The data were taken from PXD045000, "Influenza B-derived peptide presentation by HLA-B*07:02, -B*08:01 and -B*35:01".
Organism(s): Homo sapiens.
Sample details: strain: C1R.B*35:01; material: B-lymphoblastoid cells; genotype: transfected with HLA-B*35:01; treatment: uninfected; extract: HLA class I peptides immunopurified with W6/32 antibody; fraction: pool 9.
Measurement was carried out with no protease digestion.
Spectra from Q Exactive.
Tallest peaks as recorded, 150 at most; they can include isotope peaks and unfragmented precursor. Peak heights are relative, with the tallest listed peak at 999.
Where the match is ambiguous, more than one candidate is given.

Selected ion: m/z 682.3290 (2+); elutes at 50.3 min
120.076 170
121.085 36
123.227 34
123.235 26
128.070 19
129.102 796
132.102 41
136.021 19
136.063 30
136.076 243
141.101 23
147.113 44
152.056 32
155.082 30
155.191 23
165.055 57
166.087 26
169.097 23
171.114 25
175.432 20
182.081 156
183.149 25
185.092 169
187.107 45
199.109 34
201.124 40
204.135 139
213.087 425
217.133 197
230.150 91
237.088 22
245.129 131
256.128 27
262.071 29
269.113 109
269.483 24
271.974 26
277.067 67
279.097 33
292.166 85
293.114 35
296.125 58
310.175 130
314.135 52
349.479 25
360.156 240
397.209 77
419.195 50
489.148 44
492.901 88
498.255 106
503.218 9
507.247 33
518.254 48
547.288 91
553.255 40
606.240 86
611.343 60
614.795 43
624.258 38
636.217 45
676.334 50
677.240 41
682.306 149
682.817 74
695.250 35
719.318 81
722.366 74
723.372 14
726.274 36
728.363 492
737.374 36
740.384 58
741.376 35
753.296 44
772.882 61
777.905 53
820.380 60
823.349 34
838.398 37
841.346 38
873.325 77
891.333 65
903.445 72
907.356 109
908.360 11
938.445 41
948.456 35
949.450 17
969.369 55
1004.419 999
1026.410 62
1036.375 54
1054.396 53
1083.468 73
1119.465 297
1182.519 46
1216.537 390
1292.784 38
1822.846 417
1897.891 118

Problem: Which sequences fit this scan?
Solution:
- FPDTYEITKSY, probability 99%

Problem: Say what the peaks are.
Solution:
m/z 136.076: immonium Y
m/z 360.156: b(3)
m/z 217.133: a(2)
m/z 182.081: y(1)
m/z 245.129: b(2)
m/z 269.113: y(2)
m/z 498.255: y(4)
m/z 397.209: y(3)
m/z 722.366: y(6)-H2O
m/z 903.445: y(7)
m/z 611.343: y(5)
m/z 740.384: y(6)
m/z 723.372: y(6)-H2O 13C

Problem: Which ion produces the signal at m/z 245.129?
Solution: The annotation at m/z 245.129 is b(2), which stands for the first 2 residues (FP), charge 1+.